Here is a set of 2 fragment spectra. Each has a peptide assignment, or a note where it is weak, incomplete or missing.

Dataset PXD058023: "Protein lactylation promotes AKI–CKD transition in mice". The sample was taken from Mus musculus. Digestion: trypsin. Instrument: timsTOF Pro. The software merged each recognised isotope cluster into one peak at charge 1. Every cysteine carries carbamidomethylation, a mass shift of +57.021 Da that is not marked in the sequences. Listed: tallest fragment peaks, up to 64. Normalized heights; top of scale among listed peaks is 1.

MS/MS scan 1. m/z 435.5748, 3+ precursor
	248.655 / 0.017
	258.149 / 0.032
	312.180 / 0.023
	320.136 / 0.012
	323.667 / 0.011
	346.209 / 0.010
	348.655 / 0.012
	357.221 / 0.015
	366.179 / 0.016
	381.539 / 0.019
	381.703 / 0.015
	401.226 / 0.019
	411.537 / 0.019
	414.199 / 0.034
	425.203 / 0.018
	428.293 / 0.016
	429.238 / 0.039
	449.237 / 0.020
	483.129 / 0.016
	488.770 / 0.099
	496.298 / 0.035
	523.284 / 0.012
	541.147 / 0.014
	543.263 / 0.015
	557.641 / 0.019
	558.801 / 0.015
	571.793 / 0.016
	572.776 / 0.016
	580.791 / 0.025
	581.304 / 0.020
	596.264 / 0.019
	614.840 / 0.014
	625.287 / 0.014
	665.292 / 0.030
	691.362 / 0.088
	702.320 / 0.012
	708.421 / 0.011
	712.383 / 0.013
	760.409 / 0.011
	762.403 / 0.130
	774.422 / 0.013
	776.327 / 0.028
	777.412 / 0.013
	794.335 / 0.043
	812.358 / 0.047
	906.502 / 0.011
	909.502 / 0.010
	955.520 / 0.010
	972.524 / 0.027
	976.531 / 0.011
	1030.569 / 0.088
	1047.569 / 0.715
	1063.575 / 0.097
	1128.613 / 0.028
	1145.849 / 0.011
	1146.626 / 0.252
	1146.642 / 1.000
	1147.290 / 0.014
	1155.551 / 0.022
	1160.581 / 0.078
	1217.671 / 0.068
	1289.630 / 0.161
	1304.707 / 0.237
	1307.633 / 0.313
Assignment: SAVAK[hydroxyisobutyryl]ALEHHR
Conf.: 0.90
Not ruled out: none close
Mods: hydroxyisobutyrylation on K5
Intensity explained: 58%
Bond coverage: 8 of 10
Precursor neutral mass: 1303.703 Da
Annotated peaks:
312.180,y2
449.237,y3
691.362,y5
762.403,y6
381.703,y6^2
976.531,y7
488.770,y7^2
1047.569,y8
1146.642,y9
1217.671,y10
258.149,b3
1128.613,y9-18
1304.707,precursor

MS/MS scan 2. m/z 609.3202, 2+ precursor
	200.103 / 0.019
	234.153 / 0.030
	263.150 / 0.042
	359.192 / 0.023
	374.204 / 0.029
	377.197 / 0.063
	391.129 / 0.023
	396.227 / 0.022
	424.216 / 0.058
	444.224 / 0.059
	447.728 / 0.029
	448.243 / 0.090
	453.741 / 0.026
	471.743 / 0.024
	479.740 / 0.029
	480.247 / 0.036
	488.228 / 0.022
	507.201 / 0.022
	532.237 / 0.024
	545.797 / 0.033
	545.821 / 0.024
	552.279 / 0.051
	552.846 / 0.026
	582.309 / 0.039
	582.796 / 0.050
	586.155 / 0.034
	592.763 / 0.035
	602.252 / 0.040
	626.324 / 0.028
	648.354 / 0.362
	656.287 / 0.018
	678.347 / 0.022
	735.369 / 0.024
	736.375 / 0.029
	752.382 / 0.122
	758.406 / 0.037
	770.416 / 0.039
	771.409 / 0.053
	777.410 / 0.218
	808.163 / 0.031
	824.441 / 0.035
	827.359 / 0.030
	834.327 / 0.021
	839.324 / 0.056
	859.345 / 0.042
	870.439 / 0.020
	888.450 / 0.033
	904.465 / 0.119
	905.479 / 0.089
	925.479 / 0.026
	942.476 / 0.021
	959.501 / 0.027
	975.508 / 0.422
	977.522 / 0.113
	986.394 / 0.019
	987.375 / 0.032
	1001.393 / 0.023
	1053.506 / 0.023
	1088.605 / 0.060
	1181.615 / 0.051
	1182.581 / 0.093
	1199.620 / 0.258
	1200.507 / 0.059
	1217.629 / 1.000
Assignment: ELAQQK[Lactyl]ATEK
Conf.: 0.75
Not ruled out: none close
Precursor neutral mass: 1216.626 Da
Annotated peaks:
377.197,y3
448.243,y4
648.354,y5
904.465,y7
975.508,y8
1088.605,y9
770.416,b6
942.476,b8
471.743,b8^2
359.192,y3-18
758.406,y6-18
444.224,y7-17^2
479.740,y8-17^2
424.216,b4-18
552.279,b5-18
752.382,b6-18
925.479,b8-17
1053.506,b9-18
1217.629,precursor